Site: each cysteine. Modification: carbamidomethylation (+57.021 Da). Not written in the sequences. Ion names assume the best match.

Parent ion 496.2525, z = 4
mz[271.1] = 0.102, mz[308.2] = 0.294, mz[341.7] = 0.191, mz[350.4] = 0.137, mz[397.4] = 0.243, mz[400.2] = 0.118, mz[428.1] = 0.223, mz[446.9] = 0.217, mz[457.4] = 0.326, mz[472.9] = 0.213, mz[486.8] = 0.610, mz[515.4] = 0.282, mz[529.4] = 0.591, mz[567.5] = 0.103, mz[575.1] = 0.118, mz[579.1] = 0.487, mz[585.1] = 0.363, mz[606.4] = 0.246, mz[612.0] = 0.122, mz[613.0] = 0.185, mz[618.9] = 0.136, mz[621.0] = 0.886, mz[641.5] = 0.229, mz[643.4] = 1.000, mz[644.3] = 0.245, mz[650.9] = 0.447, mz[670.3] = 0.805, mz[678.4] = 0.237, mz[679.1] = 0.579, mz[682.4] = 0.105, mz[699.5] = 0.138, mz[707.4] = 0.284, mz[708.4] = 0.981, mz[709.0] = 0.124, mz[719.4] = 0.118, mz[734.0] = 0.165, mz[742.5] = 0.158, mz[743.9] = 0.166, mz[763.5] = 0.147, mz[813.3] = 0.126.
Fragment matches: 271.1 = b3+ | 397.4 = y3+ | 457.4 = b4+ | 472.9 = b12+++ | 529.4 = b14+++ | 567.5 = y5+ | 621.0 = y11++ | 643.4 = b5+ | 644.3 = b5+ isotope | 650.9 = b11++ | 670.3 = y12++ | 682.4 = y6+ | 699.5 = b12-H2O++ | 708.4 = b12++ | 742.5 = b6+ | 743.9 = b13++ | 763.5 = y13++
Call: RGGWWVAKEDDDAVHLK
Match confidence: 0.99
Mods: none
Precursor mass error: +0.1 ppm
Backbone bonds with an ion: 8 of 16
Observed mass: 1980.981 Da
Residues whose order the peaks leave open: R1-G3, A7-D11, H15-K17

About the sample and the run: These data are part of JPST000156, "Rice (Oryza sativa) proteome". The sample comes from Oryza sativa. Protease for the digest: trypsin. For these measurements the instrument was LTQ Orbitrap. Fragments were measured at unit resolution, so match them within 0.5 m/z.